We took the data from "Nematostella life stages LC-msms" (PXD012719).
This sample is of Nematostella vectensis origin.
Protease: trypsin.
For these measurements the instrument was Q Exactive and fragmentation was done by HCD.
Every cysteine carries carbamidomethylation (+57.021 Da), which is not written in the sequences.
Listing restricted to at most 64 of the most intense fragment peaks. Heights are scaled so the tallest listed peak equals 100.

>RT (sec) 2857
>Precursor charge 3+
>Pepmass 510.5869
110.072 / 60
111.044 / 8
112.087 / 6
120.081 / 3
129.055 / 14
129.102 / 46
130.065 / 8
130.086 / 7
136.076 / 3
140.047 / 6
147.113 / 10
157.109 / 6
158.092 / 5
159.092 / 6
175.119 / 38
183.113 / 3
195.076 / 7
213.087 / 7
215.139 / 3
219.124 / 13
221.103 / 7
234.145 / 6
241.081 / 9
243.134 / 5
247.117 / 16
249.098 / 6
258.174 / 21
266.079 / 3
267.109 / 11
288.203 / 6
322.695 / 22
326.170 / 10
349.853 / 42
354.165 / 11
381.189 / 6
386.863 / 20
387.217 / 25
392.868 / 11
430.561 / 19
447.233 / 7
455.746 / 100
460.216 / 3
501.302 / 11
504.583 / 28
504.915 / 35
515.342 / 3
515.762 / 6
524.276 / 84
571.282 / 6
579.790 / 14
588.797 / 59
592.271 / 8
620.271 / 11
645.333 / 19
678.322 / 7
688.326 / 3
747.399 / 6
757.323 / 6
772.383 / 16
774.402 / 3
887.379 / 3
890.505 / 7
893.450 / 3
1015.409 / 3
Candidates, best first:
- (pyro)-QEIEHHEEAIRR | very strong, 99%
Modifications: cyclisation to pyroglutamate on the N-terminus
Chemical formula: C64H100N22O22
Monoisotopic mass: 1528.7383 Da
Mass error: +0.4 ppm
Explained intensity: 69%
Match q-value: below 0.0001
Order not fixed by the main ion series: Q1-E2, A9-R11
What each peak is: {"imm H": 110.072, "imm R-NH3": 112.087, "y1-H2O": 157.109, "y1-NH3": 158.092, "y1": 175.119, "a2": 213.087, "internal EI-CO": 215.139, "b2": 241.081, "internal EI": 243.134, "internal EH-H2O": 249.098, "y4²⁺": 258.174, "internal EH": 267.109, "y5²⁺": 322.695, "a3": 326.170, "b3": 354.165, "y6²⁺": 387.217, "y9³⁺": 392.868, "y10³⁺": 430.561, "y7-NH3²⁺": 447.233, "y7²⁺": 455.746, "precursor-H2O³⁺": 504.583, "precursor-NH3³⁺": 504.915, "y4": 515.342, "y8-NH3²⁺": 515.762, "y8²⁺": 524.276, "y9-H2O²⁺": 579.790, "y9²⁺": 588.797, "a5": 592.271, "b5": 620.271, "y10²⁺": 645.333, "b11²⁺": 678.322, "b6": 757.323, "y7-NH3": 893.450, "b8": 1015.409}